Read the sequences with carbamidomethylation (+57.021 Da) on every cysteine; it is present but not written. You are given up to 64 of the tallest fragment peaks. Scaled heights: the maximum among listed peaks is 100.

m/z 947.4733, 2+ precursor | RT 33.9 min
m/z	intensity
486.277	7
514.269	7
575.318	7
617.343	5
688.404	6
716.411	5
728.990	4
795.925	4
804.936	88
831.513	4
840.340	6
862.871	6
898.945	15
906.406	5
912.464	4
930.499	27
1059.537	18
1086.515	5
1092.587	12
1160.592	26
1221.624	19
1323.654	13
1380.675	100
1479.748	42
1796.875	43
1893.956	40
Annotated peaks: y5 at 575.318; y6 +L at 688.404; y9 +GGQ at 930.499; y10 +E at 1059.537; y11 +T at 1160.592; y12 +Y at 1323.654; y13 +G at 1380.675; y14 +V at 1479.748; y17 +PGY at 1796.875; y17 2+ at 898.945; b5 at 514.269
Peptide call: PPGYVGYTEGGQLTEAVR
Reliability: 0.99
PTMs: none | Formula: C84H128N22O28 | Calculated mass: 1892.9268 Da | Neutral mass: 1892.932 Da | Order not shown by the fragments: P2-Y4, G10-Q12, T14-R18

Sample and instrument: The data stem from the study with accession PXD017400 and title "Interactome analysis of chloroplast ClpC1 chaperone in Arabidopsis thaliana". The sample under study is from Arabidopsis thaliana. Recorded for this sample: material: rosette leaf, StrepTactin affinity eluate. The protein sample was treated with trypsin for digestion. Acquired on Q Exactive.